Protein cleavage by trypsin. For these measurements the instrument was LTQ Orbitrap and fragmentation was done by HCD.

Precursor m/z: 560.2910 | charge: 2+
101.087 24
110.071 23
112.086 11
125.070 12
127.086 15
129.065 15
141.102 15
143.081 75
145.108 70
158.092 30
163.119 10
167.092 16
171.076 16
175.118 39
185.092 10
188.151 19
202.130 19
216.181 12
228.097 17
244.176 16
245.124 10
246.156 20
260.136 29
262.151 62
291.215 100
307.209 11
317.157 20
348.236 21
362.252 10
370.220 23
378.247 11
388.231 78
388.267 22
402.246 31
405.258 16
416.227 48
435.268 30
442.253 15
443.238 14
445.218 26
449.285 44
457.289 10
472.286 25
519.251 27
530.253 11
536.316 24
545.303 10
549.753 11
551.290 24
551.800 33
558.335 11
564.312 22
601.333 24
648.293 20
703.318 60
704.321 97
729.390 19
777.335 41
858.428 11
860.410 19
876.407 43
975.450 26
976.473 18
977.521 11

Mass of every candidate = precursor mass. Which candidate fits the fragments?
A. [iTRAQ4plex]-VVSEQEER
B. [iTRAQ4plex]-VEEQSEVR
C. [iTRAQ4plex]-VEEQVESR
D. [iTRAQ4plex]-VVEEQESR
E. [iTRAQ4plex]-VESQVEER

D.

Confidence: 99%
Matched peaks: 112.086 = Imm-R-NH3, 145.108 = whole tag, 158.092 = y1-NH3, 175.118 = y1, 216.181 = a1, 244.176 = b1, 245.124 = y2-NH3, 262.151 = y2, 472.286 = b3, 519.251 = y4, 551.290 = precursor-H2O^2+, 601.333 = b4, 648.293 = y5, 729.390 = b5, 777.335 = y6, 858.428 = b6, 876.407 = y7